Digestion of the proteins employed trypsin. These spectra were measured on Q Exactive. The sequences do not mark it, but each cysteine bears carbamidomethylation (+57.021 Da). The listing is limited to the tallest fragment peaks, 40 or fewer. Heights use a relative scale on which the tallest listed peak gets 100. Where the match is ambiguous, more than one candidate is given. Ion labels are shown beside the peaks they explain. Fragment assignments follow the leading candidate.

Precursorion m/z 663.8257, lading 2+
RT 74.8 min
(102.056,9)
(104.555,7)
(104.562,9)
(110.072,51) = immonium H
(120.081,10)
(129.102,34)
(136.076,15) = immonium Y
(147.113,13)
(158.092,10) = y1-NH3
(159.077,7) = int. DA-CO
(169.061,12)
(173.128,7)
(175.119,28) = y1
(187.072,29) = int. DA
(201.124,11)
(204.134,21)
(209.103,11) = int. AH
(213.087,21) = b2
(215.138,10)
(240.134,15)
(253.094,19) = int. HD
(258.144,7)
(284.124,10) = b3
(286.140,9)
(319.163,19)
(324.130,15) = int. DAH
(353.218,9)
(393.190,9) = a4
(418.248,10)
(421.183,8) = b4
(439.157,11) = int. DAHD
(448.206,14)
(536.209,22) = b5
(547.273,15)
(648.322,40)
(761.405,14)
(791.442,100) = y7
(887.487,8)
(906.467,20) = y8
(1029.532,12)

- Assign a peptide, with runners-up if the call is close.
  {"PDAHDPYLVSGR": "almost certain, 99%"}